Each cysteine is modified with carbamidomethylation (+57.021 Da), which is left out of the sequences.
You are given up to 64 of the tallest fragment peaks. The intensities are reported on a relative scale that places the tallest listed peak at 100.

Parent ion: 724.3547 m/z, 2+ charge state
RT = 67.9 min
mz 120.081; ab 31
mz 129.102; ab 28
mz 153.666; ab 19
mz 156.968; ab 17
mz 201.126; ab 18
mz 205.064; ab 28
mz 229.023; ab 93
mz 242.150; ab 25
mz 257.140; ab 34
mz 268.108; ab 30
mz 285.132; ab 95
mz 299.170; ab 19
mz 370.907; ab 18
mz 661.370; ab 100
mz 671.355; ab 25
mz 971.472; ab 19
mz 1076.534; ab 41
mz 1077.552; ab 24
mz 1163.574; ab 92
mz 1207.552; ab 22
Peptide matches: {"FHSYLEGYIYR": 0.90}
Precursor mass error: +1.1 ppm; Cleavages seen: 3 of 10; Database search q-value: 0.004; From protein: Rho GTPase-activating protein 39 (ARHGAP39, Q9C0H5); Residues: 821-831; Organism: Homo sapiens; Residues the ladder does not order: F1-H2, Y4-E6, G7-R11
What each peak is: 120.081 imm(F), 257.140 a2+, 285.132 b2+, 671.355 y5+, 1076.534 y8+, 1163.574 y9+

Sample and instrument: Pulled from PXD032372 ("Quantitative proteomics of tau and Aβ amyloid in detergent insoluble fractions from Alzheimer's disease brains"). Organism: Homo sapiens. Conditions of this sample: material: frontal cortex; clinical group: Alzheimer's disease. Protein cleavage by trypsin. Instrument: Orbitrap Eclipse, HCD.